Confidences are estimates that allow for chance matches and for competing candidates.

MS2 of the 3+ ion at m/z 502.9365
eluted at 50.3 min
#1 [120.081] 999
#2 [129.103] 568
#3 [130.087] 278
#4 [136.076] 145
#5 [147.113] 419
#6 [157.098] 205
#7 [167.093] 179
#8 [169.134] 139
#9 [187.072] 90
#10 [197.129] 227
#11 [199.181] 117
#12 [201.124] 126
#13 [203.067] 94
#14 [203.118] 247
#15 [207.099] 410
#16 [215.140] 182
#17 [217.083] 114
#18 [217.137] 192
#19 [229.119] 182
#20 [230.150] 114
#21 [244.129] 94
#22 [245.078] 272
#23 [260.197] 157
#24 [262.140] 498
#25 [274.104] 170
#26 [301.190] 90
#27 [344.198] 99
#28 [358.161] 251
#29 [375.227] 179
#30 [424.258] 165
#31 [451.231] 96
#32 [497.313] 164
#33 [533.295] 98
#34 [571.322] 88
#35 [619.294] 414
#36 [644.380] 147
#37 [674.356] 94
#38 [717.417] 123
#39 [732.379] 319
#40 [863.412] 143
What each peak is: y1 +K 147.113; y2 +D 262.140; y3 +I 375.227; y5 +DE 619.294; y6 +I 732.379; y7 +M 863.412; b2 +TK 230.150; b3 +A 301.190; b5 +PV 497.313; b6 +F 644.380; y1-H2O 129.103; y1-NH3 130.087; y2-H2O 244.129; internal PV-CO 169.134; internal PV 197.129; internal ID-CO 201.124; internal DE-CO 217.083; internal ID 229.119; internal DE 245.078; internal PVF 344.198; internal IDE 358.161; immonium F 120.081
Potential peptides:
1) TKAPVFMIDEIDK | 99%
Theoretical neutral mass: 1505.7800 Da; Error: +5.1 ppm; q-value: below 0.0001; From protein: Lon protease (lon, A0AA87NS96); Measured neutral mass: 1505.788 Da

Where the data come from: Digestion protease: trypsin. Spectrometer: Q Exactive.